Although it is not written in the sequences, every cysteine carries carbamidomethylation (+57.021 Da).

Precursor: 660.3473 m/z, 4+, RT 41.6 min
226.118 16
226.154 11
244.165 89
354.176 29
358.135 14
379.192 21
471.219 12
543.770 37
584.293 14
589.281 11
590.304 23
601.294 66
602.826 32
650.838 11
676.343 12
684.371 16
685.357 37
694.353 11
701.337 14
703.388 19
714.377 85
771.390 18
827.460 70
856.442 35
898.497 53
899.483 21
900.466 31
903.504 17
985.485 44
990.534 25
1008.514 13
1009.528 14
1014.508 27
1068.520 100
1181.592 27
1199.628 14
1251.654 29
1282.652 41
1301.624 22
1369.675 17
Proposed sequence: SLHHNAPVETITSPGAQALINQDPK 99%
Formula: C114H184N34O38 | Cleavages seen: 14 of 24 | Protein's organism: Sordaria macrospora | Neutral mass: 2637.360 Da
Fragment annotation: y2 +PK 244.165, y5 +NQD 601.294, y6 +I 714.377, y7 +L 827.460, y8 +A 898.497, b5 589.281, b7++ +AP 379.192, b8 +V 856.442, b9 +E 985.485, b10++ +T 543.770, b11 +I 1199.628, b12++ +T 650.838, b13++ +S 694.353, b15++ +PG 771.390, y2-H2O 226.154, y9-NH3 1009.528, b10-H2O 1068.520, b12-H2O 1282.652, b13-H2O 1369.675, int. PGA 226.118, int. PGAQ 354.176, int. NQD 358.135, int. INQD 471.219

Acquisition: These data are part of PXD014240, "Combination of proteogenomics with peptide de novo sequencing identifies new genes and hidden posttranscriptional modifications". Sample species: Sordaria macrospora. The sample: strain: R19027 (wild type); genotype: wild type; genome: PRJNA391581; material: mycelium; time: 7 days; medium: BMM liquid medium; method: trypsin digestion, pH 8. The protease here was trypsin.